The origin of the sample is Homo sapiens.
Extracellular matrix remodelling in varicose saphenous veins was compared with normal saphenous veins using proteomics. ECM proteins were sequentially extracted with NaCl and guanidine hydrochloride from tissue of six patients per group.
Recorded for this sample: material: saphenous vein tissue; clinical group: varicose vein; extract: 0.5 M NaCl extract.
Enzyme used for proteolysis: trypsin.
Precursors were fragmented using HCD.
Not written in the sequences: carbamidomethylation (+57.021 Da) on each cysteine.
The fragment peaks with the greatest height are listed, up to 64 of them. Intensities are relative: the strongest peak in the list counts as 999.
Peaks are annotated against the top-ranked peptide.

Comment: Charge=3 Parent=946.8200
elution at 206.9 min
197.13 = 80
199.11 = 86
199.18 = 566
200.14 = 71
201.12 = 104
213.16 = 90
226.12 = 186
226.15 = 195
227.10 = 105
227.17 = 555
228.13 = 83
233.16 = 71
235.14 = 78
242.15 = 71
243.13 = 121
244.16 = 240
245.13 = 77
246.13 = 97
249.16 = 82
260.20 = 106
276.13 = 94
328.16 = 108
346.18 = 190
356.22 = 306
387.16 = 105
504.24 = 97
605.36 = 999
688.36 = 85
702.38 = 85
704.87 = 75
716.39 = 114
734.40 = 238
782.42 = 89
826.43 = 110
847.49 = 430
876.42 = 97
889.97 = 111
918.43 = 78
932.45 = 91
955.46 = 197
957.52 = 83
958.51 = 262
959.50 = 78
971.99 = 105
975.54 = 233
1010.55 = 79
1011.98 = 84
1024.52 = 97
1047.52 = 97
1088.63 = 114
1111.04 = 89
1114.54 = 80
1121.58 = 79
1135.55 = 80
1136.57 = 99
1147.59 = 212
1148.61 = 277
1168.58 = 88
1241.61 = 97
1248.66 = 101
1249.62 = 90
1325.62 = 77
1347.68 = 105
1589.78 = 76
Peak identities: internal-PT at 199.11 | a2 at 199.18 | internal-EP at 227.10 | b2 at 227.17 | internal-QL at 242.15 | internal-LE at 243.13 | y2 at 260.20 | internal-FQ at 276.13 | internal-PTF-H2O at 328.16 | internal-PTF at 346.18 | b3 at 356.22 | y5 at 605.36 | y6-H2O at 716.39 | y6 at 734.40 | y7 at 847.49 | y15^2+ at 955.46 | y8-H2O at 957.52 | y8-NH3 at 958.51 | y8 at 975.54 | y16^2+ at 1011.98 | y17^2+ at 1047.52 | y9 at 1088.63 | y20^2+ at 1241.61 | y10 at 1248.66 | b13 at 1589.78
Interpretation: LLEFQLALKDCEECIQLEPTFIK at M+1
Confidence: fairly high, 90%
Monoisotopic mass: 2836.4391 Da
Matched intensity: 57%
Bond coverage: 12 of 22
Protein: Stress-induced-phosphoprotein 1 (STIP1, P31948)
Order not shown by the fragments: F4-L6, K9-E13, P19-F21, I22-K23